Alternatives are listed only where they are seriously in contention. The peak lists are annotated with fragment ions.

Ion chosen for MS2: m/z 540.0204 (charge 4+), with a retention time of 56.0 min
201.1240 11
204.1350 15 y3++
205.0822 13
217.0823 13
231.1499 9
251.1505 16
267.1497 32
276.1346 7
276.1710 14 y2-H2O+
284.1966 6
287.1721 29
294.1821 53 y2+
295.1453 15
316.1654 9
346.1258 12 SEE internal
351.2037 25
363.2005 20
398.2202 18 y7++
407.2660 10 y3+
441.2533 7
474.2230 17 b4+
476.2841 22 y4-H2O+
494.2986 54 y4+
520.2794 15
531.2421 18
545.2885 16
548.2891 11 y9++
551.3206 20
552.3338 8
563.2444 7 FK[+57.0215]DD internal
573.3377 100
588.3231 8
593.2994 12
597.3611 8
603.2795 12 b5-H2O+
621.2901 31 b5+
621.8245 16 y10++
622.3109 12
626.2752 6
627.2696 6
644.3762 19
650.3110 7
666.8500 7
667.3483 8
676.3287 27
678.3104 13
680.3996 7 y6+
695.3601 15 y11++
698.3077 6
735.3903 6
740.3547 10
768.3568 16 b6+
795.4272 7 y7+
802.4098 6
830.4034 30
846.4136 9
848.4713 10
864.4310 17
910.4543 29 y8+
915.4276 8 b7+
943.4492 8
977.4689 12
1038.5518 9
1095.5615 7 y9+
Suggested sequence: KSEEFFFFK[+57.0215]DDSVSLFK (prob. 0.90)
Mods: carbamidomethylation on K9
Elemental formula: C103H145N21O30
Explained intensity: 37%
Bonds covered: 11 of 16
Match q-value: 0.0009
Source protein: Arylphorin (LOC113516268, Q24995)
Measured neutral mass: 2156.052 Da

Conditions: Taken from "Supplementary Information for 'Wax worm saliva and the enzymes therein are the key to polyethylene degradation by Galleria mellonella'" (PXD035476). The sample is from Galleria mellonella. Conditions of this sample: material: saliva; time: larva; medium: beeswax. The protease here was trypsin. Data acquired on Q Exactive HF.